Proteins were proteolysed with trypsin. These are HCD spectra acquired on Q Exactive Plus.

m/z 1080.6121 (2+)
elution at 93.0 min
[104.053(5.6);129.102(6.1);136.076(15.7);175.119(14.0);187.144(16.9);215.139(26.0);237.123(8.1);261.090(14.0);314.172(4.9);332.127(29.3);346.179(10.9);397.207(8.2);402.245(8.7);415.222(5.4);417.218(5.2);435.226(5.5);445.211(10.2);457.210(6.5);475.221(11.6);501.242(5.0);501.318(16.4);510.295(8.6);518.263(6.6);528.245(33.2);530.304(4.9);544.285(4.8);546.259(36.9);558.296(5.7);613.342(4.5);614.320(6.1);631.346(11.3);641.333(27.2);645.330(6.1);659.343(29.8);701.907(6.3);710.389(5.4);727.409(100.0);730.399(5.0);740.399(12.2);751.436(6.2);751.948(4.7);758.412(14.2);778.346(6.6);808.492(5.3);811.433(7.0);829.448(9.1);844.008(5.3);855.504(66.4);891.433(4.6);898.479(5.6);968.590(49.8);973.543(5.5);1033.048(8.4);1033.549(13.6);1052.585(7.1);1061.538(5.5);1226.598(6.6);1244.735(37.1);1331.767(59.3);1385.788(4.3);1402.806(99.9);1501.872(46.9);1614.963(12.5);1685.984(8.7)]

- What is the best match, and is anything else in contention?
  TLMEALVASYLIKPEVQVR (prob. 99%)

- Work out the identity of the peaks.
  175.119 is y1 +R; 402.245 is y3 +QV; 501.318 is y4 +V; 727.409 is y6 +PE; 855.504 is y7 +K; 968.590 is y8 +I; 1244.735 is y10 +YL; 1331.767 is y11 +S; 1402.806 is y12 +A; 701.907 is y12^2; 1501.872 is y13 +V; 751.436 is y13^2; 1614.963 is y14 +L; 1685.984 is y15 +A; 973.543 is y17^2 +ME; 215.139 is b2 +TL; 346.179 is b3 +M; 475.221 is b4 +E; 546.259 is b5 +A; 659.343 is b6 +L; 758.412 is b7 +V; 829.448 is b8 +A; 710.389 is y6-17; 1385.788 is y12-17; 457.210 is b4-18; 528.245 is b5-18; 641.333 is b6-18; 740.399 is b7-18; 811.433 is b8-18; 1061.538 is b10-18; 187.144 is a2; 518.263 is a5; 631.346 is a6; 261.090 is internal-ME; 314.172 is internal-EAL; 332.127 is internal-MEA; 435.226 is internal-ASYL; 445.211 is internal-LMEA; 104.053 is imm M; 136.076 is imm Y

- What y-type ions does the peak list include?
  y1, y3, y4, y6, y7, y8, y10, y11, y12, y13, y14, y15 and y17.

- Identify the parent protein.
  Proteasome adapter and scaffold protein ECM29 (ECPAS, Q5VYK3), residues 479 to 497.

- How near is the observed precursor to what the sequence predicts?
  Computed m/z 1080.6085, giving +3.3 ppm error.

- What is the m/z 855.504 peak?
  m/z 855.504 is identified as y7, representing the last 7 residues (KPEVQVR), charge 1+.